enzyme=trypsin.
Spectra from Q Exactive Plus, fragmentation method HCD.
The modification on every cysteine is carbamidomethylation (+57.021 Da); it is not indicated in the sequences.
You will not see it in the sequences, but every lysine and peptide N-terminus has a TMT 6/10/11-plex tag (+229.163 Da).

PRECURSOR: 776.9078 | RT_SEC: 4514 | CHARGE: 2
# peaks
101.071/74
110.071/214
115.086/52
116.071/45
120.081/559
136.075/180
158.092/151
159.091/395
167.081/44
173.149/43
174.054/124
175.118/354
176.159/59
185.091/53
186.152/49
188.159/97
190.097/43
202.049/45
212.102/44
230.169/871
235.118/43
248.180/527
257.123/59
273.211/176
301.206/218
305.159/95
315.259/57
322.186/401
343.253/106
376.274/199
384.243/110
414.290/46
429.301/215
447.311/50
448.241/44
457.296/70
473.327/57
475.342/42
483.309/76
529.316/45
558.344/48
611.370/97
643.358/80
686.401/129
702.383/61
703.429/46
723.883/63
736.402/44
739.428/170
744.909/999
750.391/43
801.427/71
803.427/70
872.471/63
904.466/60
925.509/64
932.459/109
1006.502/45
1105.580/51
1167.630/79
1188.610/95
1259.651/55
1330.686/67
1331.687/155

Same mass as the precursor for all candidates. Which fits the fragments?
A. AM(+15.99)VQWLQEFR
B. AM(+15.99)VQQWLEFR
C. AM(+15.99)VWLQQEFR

B
The matched b and y ions number 6 for A, 8 for B and 6 for C.

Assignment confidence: near certain, 99%
Fragment matches: immonium Q at 101.071; immonium F at 120.081; y(1)-NH3 at 158.092; immonium W at 159.091; y(1) at 175.118; tag ion at 230.169; a(1) at 273.211; b(1) at 301.206; y(2)-NH3 at 305.159; y(2) at 322.186; b(2)-CH4SO at 384.243; b(2) at 448.241; b(3)-CH4SO at 483.309; b(4)-CH4SO at 611.370; b(5)-CH4SO at 739.428; precursor-CH4SO(2+) at 744.909; y(5) at 750.391; b(5) at 803.427; b(6)-CH4SO at 925.509; y(7) at 1006.502; y(8) at 1105.580; b(8)-CH4SO at 1167.630; y(9)-CH4SO at 1188.610